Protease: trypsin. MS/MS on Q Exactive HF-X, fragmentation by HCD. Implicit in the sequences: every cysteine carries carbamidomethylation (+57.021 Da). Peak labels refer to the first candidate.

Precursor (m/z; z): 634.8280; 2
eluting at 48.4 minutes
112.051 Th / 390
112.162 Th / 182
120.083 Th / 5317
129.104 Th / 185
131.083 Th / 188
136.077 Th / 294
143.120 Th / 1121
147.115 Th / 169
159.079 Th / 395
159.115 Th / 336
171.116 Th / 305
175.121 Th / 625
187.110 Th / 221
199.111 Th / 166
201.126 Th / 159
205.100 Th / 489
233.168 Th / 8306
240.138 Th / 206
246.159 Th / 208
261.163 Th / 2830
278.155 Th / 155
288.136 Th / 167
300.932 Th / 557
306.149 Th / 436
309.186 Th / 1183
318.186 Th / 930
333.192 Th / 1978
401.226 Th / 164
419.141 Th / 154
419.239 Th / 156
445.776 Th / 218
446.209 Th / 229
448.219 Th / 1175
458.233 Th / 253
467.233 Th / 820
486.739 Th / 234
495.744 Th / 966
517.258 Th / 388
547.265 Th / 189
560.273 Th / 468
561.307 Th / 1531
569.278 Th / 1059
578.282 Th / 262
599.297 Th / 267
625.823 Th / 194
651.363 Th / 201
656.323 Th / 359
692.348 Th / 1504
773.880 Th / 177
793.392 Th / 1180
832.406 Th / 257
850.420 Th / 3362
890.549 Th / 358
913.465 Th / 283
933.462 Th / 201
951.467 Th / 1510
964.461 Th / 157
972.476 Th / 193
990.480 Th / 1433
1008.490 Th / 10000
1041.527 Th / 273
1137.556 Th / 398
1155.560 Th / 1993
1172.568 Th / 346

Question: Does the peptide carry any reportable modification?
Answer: None.

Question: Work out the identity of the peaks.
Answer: 175.121 -> y1 +R, 246.159 -> y2 +A, 333.192 -> y3 +S, 448.219 -> y4 +D, 561.307 -> y5 +L, 692.348 -> y6 +M, 793.392 -> y7 +T, 850.420 -> y8 +G, 951.467 -> y9 +T, 1008.490 -> y10 +G, 1155.560 -> y11 +F, 578.282 -> y11 2+, 261.163 -> b2 +IF, 318.186 -> b3 +G, 419.239 -> b4 +T, 832.406 -> y8-H2O, 933.462 -> y9-H2O, 467.233 -> y9-H2O 2+, 990.480 -> y10-H2O, 495.744 -> y10-H2O 2+, 1137.556 -> y11-H2O, 569.278 -> y11-H2O 2+, 401.226 -> b4-H2O, 233.168 -> a2, 625.823 -> precursor-H2O 2+, 131.083 -> int(GT-CO), 159.079 -> int(GT), 205.100 -> int(FG), 288.136 -> int(FGT-H2O), 306.149 -> int(FGT), 120.083 -> immonium F

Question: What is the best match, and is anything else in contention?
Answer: IFGTGTMLDSAR
Probability: 99%

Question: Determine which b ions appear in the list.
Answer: b2, b3 and b4.

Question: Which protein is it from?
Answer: L-lactate dehydrogenase (RAK27_01340, A0AAW9JLM7, Carnobacterium maltaromaticum), residues 147 to 158.

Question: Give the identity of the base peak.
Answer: The signal at m/z 1008.490 corresponds to y10, namely the last 10 residues (GTGTMLDSAR), charge 1+.